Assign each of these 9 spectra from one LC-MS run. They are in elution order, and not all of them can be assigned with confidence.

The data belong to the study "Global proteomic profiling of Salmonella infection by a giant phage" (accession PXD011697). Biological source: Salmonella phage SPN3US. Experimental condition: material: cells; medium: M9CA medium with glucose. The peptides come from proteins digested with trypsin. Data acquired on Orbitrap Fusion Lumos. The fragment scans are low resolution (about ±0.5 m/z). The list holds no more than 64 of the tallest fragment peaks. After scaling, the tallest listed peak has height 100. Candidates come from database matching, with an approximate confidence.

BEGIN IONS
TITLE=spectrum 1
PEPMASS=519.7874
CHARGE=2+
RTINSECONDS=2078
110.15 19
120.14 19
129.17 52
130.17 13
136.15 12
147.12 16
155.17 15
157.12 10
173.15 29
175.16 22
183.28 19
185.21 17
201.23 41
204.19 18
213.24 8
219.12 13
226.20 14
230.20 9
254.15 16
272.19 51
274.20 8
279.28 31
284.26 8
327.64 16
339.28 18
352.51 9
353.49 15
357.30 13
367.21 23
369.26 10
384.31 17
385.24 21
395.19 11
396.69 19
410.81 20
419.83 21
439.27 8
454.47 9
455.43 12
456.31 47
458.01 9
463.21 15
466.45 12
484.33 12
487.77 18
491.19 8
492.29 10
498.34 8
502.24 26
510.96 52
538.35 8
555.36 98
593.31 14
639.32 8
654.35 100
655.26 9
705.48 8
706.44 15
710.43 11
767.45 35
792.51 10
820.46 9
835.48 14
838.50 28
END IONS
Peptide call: EAALVVSH[Carbamidomethyl]R
Conf.: 90%
Marked peaks:
y1 175.16
y2 369.26
y3 456.31
y4 555.36
y5 654.35
y6 767.45
y6^2 384.31
y7 838.50
y7^2 419.83
y8^2 455.43
b2 201.23
b3 272.19
b4 385.24
b5 484.33
y1-H2O 157.12
y3-NH3 439.27
y4-NH3 538.35
b3-H2O 254.15
b4-H2O 367.21
a2 173.15
prec-H2O^2 510.96
y5 iso1 655.26

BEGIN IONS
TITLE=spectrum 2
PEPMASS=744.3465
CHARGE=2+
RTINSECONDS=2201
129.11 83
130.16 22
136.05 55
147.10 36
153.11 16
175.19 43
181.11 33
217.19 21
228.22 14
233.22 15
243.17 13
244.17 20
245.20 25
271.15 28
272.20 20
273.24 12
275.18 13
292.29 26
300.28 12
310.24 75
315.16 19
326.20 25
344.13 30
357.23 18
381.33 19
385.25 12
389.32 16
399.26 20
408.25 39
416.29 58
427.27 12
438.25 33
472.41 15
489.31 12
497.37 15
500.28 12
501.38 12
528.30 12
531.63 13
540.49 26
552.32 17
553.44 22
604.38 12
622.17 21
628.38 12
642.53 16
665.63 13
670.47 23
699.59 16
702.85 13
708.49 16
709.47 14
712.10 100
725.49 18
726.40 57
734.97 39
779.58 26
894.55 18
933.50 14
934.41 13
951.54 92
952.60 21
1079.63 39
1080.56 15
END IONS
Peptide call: M[Oxidation]PYKGDNINGAYK picked at isotope +1
Conf.: 25%
Not ruled out: M[Oxidation]PYKGDN[Deamidated]INGAYK, 15%; M[Oxidation]PYKGDNIN[Deamidated]GAYK, 15%; something unlisted, 45%
Marked peaks under the best match:
y1 147.10
y2 310.24
y3 381.33
y4 438.25
y5 552.32
y7 779.58
y8 894.55
y9 951.54
y10 1079.63
y10^2 540.49
y11^2 622.17
y12^2 670.47
b2 245.20
b3 408.25
b6 708.49
y1-H2O 129.11
y2-H2O 292.29
y9-H2O 933.50
a2 217.19
prec-H2O^2 734.97
imm Y 136.05
y9 iso1 952.60
y10 iso1 1080.56

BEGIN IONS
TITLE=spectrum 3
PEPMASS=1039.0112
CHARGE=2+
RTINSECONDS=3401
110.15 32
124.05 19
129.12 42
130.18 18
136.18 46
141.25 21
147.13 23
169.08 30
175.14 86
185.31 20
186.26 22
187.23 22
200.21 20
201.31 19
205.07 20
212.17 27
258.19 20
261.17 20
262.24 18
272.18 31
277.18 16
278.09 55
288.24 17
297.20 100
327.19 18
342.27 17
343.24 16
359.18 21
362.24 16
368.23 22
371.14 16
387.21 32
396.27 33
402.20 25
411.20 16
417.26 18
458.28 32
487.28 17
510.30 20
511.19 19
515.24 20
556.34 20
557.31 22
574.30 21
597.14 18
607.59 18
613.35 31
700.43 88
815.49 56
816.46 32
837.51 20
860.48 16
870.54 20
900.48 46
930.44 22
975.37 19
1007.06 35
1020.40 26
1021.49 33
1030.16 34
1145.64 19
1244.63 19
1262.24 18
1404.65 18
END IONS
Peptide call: YNPAQVC[Carbamidomethyl]VTNDN[Deamidated]GKLNIR
Conf.: 99%
Marked peaks:
y1 175.14
y2 288.24
y3 402.20
y4 515.24
y6 700.43
y7 815.49
y8 930.44
y10 1145.64
y11 1244.63
y12 1404.65
y16^2 900.48
b2 278.09
b5 574.30
b2-NH3 261.17
b5-H2O 556.34
b5-NH3 557.31
prec-H2O^2 1030.16
y7 iso1 816.46

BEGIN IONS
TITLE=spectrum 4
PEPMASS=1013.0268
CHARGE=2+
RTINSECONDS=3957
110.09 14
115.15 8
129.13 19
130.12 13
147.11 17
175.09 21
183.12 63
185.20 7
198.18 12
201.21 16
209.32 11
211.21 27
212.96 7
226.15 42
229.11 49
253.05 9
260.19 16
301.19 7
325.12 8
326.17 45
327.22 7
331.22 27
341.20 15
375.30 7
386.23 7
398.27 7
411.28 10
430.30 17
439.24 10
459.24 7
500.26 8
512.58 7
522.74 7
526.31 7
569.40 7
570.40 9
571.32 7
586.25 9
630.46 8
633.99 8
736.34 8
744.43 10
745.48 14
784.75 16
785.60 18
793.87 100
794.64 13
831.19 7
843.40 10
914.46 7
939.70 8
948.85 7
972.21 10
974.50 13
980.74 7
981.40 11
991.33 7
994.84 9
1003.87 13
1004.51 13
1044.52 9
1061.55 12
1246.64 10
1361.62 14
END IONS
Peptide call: VEPIPQN[Deamidated]GQSTENSLVALK
Conf.: 95%
Marked peaks:
y1 147.11
y2 260.19
y3 331.22
y4 430.30
y6 630.46
y7 744.43
y9 974.50
y10 1061.55
y12 1246.64
y13 1361.62
y14^2 745.48
y15^2 793.87
b2 229.11
b3 326.17
b4 439.24
y1-H2O 129.13
y5-NH3 526.31
y10-NH3 1044.52
y14-H2O^2 736.34
b2-H2O 211.21
a2 201.21
a4 411.28
prec-H2O^2 1003.87

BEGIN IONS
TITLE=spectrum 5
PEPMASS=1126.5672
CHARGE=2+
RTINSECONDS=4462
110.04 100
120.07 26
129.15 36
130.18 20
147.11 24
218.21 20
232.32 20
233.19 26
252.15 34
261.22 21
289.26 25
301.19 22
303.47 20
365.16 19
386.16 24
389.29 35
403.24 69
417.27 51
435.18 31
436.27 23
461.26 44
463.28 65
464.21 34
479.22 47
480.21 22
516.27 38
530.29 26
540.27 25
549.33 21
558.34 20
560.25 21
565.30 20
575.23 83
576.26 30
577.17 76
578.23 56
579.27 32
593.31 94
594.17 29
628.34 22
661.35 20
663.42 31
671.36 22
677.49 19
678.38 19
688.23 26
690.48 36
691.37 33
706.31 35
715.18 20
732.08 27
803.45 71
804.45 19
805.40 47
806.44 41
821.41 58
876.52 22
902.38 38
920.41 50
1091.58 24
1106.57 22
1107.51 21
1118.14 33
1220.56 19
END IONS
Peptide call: FDSAITNLGNTVTN[Deamidated]LNSARSR
Conf.: 40%
Not ruled out: FDSAITN[Deamidated]LGNTVTNLNSARSR, 5%; something unlisted, 55%
The fragments leave the site open.
Marked peaks under the best match:
y6 690.48
y7 803.45
y5-H2O 558.34
b4-H2O 403.24
b5-H2O 516.27
b9-NH3 902.38
a11 1106.57
y7 iso1 804.45

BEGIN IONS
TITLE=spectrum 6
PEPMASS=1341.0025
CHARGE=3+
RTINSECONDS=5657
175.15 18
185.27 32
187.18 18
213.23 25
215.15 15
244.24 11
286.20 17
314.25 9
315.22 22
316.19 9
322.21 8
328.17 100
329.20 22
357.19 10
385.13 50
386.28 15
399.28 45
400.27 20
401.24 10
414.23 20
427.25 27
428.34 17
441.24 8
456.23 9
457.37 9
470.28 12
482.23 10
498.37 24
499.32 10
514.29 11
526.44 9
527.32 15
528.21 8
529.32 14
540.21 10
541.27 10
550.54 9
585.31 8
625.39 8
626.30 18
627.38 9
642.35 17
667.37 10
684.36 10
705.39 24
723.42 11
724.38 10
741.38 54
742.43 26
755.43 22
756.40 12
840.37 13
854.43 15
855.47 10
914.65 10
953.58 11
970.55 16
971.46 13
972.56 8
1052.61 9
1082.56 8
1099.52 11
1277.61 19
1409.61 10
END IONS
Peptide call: LVDVAQDLVVTEDDC[Carbamidomethyl]GTHEGILMTPVIEGGDVKEPLR picked at isotope +1
Conf.: 95%
Marked peaks:
y1 175.15
y3 385.13
y4 514.29
y5 642.35
y8^2 457.37
y9 970.55
y10 1099.52
y14^2 755.43
b2 213.23
b3 328.17
b4 427.25
b5 498.37
b6 626.30
b8 854.43
b10 1052.61
y5-NH3 625.39
y10-NH3 1082.56
a2 185.27
a4 399.28
a5 470.28
y6-H2O or b7-H2O 723.42
b7 or y6 741.38
y3 iso1 386.28
b5 iso1 499.32
b6 iso1 627.38
b8 iso1 855.47

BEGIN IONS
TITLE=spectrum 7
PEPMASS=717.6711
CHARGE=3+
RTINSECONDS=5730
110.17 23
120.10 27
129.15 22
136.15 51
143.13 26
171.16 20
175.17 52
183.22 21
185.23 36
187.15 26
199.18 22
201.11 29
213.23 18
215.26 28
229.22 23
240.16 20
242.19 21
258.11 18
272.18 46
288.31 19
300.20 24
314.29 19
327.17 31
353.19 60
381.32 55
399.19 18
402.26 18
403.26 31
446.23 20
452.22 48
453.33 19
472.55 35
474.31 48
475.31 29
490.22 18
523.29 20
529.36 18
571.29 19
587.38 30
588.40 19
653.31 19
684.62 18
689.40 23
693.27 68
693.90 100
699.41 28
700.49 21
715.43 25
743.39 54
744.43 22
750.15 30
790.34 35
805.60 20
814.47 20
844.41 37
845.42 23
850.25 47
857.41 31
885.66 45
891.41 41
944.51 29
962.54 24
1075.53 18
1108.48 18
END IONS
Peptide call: MMSIAQVRSAGSAGNYYTDK picked at isotope +1
Conf.: 55%
Not ruled out: something unlisted, 45%
Marked peaks:
y5 689.40
y6^2 402.26
y16^2 844.41
y18^2 944.51
y1-H2O 129.15
b7-H2O 743.39
b10-H2O^2 or y10-H2O^2 529.36
b10 or y10 1075.53
imm Y 136.15
b7-H2O iso1 744.43

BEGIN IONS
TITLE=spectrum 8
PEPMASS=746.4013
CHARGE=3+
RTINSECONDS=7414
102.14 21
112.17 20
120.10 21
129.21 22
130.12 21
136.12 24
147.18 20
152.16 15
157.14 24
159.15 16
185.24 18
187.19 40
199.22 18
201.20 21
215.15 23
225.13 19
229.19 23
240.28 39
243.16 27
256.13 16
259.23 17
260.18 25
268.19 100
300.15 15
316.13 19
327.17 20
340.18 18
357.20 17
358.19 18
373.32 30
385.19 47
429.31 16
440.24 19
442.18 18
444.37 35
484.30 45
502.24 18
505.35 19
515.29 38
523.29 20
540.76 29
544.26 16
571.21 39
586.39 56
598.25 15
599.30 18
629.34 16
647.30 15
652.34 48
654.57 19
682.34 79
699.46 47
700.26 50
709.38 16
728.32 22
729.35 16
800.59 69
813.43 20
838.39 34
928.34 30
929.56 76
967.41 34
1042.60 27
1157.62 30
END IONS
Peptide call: [Delta:H(2)C(2)]-IQPSAEGEELDLETLAAALLK
Conf.: 70%
Not ruled out: something unlisted, 30%
Marked peaks:
y1 147.18
y2 260.18
y3 373.32
y3^2 187.19
y4 444.37
y5 515.29
y6 586.39
y7 699.46
y8 800.59
y9 929.56
y10 1042.60
y11 1157.62
y13^2 700.26
b2 268.19
b5 523.29
b6 652.34
b7 709.38
b8 838.39
b9 967.41
b10^2 540.76
b11^2 598.25
y2-NH3 243.16
b5-H2O 505.35
a1 112.17
a2 240.28

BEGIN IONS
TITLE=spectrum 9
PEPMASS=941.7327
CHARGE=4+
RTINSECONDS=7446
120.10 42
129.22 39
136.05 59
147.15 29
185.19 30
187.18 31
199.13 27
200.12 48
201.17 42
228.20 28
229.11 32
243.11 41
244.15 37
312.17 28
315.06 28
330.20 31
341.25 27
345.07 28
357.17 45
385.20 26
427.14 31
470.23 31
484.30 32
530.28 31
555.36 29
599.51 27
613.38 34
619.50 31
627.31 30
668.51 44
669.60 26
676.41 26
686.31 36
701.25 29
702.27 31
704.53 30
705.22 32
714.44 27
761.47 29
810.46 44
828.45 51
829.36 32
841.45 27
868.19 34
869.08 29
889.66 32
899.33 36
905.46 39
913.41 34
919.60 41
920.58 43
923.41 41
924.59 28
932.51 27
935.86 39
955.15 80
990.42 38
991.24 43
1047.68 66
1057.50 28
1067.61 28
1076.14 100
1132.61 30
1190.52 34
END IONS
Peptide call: AKADSDIGALDLTLDIGNAAFSTVFSRPVTENPTQK picked at isotope +1
Conf.: 70%
Not ruled out: AKADSDIGALDLTLDIGN[Deamidated]AAFSTVFSRPVTENPTQK, 10%; something unlisted, 20%
Marked peaks under the best match:
y1 147.15
y18^2 990.42
y19^2 1047.68
y20^2 1076.14
y21^2 1132.61
y22^2 1190.52
b2 200.12
b3^2 136.05
b7 701.25
b11 1057.50
a3 243.11
imm F 120.10